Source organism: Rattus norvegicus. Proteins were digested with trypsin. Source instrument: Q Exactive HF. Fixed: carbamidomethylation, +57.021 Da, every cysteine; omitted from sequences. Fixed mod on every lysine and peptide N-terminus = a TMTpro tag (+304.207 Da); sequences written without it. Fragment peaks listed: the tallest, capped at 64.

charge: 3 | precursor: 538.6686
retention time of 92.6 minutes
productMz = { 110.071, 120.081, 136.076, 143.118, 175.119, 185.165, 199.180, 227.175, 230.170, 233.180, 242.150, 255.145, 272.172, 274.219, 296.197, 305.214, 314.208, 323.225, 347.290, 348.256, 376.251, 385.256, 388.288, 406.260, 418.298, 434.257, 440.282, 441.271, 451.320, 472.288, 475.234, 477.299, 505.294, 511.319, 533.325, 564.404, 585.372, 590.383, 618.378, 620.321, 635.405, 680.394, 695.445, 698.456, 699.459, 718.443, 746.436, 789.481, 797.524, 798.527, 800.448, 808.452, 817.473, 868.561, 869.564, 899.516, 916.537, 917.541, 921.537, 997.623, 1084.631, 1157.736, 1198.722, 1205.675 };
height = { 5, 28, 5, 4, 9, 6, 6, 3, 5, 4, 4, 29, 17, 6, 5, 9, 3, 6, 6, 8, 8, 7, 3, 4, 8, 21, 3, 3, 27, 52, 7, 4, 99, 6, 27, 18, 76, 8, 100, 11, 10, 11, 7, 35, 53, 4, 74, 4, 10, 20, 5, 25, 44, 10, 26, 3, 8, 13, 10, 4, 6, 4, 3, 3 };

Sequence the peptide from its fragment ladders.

Charge 3+ and m/z 538.6686 put the neutral mass of the precursor at 1612.984 Da.

Reading from the C-terminal end, the y series starts at water plus a proton (19.018):
y1 175.119: +156.101 = R
y2 272.172: +97.053 = P
y3 385.256: +113.084 = L/I
y4 472.288: +87.032 = S
y5 585.372: +113.084 = L/I
y6 698.456: +113.084 = L/I
y7 797.524: +99.068 = V
y8 868.561: +71.037 = A
From the last y ion to the whole peptide (MH+): 745.43 = a gap that this step does not resolve

Start at 1.007 (a proton) and follow the b series from the N-terminus:
b1 434.257: +433.250 = E with the terminal +304.21
b2 505.294: +71.037 = A
b3 618.378: +113.084 = L/I
b4 746.436: +128.058 = Q
b5 817.473: +71.037 = A
b6 916.537: +99.064 = V

EALQAVILSLPR matches; calculated mass 1612.984 Da. The ladders do not distinguish L from I.

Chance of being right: 0.99
Fragment annotation: 175.119 y1; 272.172 y2; 385.256 y3; 472.288 y4; 585.372 y5; 698.456 y6; 797.524 y7; 868.561 y8; 434.257 b1; 505.294 b2; 618.378 b3; 746.436 b4; 817.473 b5; 916.537 b6; 255.145 y2-NH3; 800.448 b5-NH3; 899.516 b6-NH3; 406.260 a1; 477.299 a2; 590.383 a3; 718.443 a4; 789.481 a5; 199.180 int(IL-CO); 227.175 int(IL); 242.150 int(LQ); 296.197 int(ILS-H2O); 314.208 int(ILS); 305.214 tag ion